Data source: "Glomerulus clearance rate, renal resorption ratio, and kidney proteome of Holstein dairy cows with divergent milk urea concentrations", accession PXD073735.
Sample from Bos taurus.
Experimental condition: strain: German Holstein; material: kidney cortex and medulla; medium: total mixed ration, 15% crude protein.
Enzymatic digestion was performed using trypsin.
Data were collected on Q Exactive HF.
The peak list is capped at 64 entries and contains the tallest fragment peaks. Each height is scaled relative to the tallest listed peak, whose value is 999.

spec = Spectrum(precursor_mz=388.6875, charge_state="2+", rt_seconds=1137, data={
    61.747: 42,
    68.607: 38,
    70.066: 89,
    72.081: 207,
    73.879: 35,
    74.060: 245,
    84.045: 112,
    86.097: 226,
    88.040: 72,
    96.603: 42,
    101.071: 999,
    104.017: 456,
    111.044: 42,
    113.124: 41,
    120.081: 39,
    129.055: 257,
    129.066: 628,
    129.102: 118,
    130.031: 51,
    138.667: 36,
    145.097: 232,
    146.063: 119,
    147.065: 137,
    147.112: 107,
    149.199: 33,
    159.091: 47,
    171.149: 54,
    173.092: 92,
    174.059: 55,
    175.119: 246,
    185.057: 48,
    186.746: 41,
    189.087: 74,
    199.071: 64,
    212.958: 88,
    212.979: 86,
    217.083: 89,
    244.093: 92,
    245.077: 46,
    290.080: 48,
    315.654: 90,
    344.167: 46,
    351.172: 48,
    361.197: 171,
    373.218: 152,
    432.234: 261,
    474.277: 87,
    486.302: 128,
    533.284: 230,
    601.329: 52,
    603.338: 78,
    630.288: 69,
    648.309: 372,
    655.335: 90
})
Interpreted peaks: 74.060 (imm T) | 88.040 (imm D) | 101.071 (a2) | 129.066 (b2) | 145.097 (internal TA-CO) | 159.091 (imm W) | 173.092 (internal TA) | 175.119 (y1) | 189.087 (internal DT-CO) | 199.071 (internal DT-H2O) | 217.083 (internal DT) | 244.093 (b3) | 315.654 (y5-H2O^2+) | 344.167 (y2-NH3) | 351.172 (y6-H2O^2+) | 361.197 (y2) | 432.234 (y3) | 533.284 (y4) | 648.309 (y5)
Top hit: GADTAWR (99%)
Mods: none
Theoretical neutral mass: 775.3613 Da
Precursor mass error: -1.1 ppm
Matched intensity: 55%
Cleavages seen: 5 of 6
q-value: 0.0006
Observed mass: 775.360 Da
Residues the ladder does not order: G1-A2